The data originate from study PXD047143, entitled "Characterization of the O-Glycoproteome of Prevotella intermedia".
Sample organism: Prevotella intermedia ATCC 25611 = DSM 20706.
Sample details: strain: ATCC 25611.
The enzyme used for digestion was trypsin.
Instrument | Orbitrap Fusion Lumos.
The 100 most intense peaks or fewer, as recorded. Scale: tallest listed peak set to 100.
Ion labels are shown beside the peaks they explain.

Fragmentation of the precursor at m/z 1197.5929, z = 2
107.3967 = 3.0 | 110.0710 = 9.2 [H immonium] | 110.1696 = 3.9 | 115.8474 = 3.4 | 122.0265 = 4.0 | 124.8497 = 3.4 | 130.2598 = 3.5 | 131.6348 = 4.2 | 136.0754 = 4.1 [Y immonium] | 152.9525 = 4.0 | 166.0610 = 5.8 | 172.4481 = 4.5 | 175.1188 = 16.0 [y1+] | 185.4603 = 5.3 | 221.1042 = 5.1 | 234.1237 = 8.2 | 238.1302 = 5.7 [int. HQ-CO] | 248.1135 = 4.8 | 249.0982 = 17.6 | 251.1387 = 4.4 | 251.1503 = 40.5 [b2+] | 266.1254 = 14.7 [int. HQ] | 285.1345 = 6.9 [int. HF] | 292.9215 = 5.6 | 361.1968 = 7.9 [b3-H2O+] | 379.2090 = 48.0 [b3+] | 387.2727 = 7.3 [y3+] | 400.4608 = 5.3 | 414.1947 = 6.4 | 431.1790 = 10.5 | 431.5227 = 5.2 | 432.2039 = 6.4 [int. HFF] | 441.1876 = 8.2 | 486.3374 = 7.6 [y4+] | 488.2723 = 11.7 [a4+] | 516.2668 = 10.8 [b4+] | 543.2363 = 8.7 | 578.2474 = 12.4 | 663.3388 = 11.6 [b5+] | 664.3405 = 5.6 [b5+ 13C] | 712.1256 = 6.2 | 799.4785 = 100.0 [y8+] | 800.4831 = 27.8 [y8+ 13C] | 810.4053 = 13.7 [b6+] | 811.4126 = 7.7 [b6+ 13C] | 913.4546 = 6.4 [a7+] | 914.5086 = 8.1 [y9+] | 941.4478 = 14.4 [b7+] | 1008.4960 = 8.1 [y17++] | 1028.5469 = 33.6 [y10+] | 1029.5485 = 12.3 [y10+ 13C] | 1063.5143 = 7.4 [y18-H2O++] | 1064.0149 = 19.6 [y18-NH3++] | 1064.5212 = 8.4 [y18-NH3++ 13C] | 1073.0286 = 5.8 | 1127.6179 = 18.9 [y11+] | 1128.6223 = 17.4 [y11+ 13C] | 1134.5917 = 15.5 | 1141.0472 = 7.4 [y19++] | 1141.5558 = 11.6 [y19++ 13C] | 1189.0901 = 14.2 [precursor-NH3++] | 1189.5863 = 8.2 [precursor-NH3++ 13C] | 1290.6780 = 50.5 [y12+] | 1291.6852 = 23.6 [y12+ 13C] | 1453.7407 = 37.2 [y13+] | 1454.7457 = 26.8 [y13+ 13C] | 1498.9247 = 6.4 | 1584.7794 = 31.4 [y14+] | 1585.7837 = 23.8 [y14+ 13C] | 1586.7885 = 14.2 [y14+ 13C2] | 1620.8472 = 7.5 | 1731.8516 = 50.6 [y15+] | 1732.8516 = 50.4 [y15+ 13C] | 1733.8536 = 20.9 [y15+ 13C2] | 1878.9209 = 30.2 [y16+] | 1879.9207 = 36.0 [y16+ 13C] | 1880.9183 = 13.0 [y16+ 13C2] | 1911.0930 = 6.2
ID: IHQHFFMYYVNDGAANVLVR
Conf.: confident, 99%
Chemical formula: C111H160N30O28S
Theoretical neutral mass: 2393.1739 Da
Cleavages seen: 15 of 19
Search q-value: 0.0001
Source protein: Lipoprotein (D2S45_12470, A0A3R8G458)
Location: 135-154
Protein's organism: Prevotella intermedia